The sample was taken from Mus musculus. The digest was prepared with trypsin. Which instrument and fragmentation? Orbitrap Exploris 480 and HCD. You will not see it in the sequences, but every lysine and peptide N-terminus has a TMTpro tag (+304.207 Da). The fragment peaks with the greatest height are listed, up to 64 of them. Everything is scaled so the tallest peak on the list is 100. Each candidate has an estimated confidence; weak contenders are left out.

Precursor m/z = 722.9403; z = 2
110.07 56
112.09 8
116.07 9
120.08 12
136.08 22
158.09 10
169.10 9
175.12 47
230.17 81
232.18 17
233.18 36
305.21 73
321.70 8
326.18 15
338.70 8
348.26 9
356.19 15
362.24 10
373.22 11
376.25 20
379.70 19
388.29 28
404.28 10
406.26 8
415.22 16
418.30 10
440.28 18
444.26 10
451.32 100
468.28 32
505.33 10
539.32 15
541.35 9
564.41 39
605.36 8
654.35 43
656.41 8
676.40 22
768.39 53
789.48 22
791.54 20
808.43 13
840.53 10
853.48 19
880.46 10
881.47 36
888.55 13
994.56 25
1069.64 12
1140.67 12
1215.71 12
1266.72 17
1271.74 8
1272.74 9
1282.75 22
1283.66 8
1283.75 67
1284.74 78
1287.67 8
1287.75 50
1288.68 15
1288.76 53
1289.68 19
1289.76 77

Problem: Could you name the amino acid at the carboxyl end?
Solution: K, that is, lysine.

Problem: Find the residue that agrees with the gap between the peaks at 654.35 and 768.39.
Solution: They sit 114.04 apart, and that matches asparagine (N) (residue mass 114.04).

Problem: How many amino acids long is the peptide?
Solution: A total of 7 residues.

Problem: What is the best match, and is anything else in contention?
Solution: YADNILK
Probability correct: 0.99
Alternative assignments: -

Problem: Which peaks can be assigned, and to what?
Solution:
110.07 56 none
112.09 8 none
116.07 9 none
120.08 12 none
136.08 22 immonium Y
158.09 10 none
169.10 9 none
175.12 47 none
230.17 81 none
232.18 17 none
233.18 36 none
305.21 73 cleaved tag
321.70 8 none
326.18 15 none
338.70 8 none
348.26 9 none
356.19 15 none
362.24 10 none
373.22 11 none
376.25 20 none
379.70 19 none
388.29 28 none
404.28 10 none
406.26 8 none
415.22 16 none
418.30 10 none
440.28 18 a(1)
444.26 10 none
451.32 100 y(1)
468.28 32 b(1)
505.33 10 none
539.32 15 b(2)
541.35 9 none
564.41 39 y(2)
605.36 8 none
654.35 43 b(3)
656.41 8 none
676.40 22 none
768.39 53 b(4)
789.48 22 none
791.54 20 y(4)
808.43 13 none
840.53 10 none
853.48 19 a(5)
880.46 10 none
881.47 36 b(5)
888.55 13 y(5)-18
994.56 25 b(6)
1069.64 12 none
1140.67 12 none
1215.71 12 none
1266.72 17 none
1271.74 8 none
1272.74 9 none
1282.75 22 none
1283.66 8 none
1283.75 67 none
1284.74 78 none
1287.67 8 none
1287.75 50 none
1288.68 15 none
1288.76 53 none
1289.68 19 none
1289.76 77 none

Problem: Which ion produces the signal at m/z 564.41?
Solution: The ion y(2) gives the peak at m/z 564.41; it corresponds to the last 2 residues (LK), charge 1+.

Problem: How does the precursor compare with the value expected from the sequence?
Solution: The mass error is +5.4 ppm, as the calculated m/z is 722.9364.

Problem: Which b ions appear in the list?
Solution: b1, b2, b3, b4, b5 and b6.

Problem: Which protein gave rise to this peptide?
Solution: UDP-N-acetylglucosamine transporter (Slc35a3, Q8R1T4), residues 265 to 271 (not unique: other genes encoding it, 1).